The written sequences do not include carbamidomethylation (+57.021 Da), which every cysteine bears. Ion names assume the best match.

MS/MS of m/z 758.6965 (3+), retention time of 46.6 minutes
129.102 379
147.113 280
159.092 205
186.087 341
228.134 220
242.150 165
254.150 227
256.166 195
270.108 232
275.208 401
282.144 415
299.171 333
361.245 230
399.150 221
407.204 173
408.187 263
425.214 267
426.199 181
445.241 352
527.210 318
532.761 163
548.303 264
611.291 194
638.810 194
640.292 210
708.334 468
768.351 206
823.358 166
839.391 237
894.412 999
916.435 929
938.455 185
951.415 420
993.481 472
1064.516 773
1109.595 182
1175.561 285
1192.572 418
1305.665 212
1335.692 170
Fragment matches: 147.113 (y1) | 275.208 (y2) | 548.303 (y5) | 708.334 (y6) | 894.412 (y7) | 993.481 (y8) | 1064.516 (y9) | 532.761 (y9 2+) | 1192.572 (y10) | 1305.665 (y11) | 839.391 (y14 2+) | 916.435 (y16 2+) | 186.087 (b2) | 299.171 (b3) | 129.102 (y1-H2O) | 1175.561 (y10-NH3) | 282.144 (b3-NH3) | 425.214 (b5-H2O) | 426.199 (b5-NH3) | 823.358 (b9-H2O) | 951.415 (b10-H2O) | 228.134 (internal-GLG) | 242.150 (internal-QL) | 270.108 (internal-PGD) | 399.150 (internal-PGDE) | 527.210 (internal-PGDEQ) | 640.292 (internal-PGDEQL) | 159.092 (W immonium)
Putative IDs:
1) QGLGSPGDEQLQAVWCSADKK, almost certain, 99%
Mods: only the fixed ones | Formula: C96H152N28O34S | Calculated mass: 2273.0746 Da | Precursor error: -3.1 ppm | Share of listed intensity explained: 80% | Backbone bonds with an ion: 13 of 20 | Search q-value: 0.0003

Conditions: The protease here was trypsin. The mass spectrometer used was Q Exactive Plus, with HCD as the fragmentation method.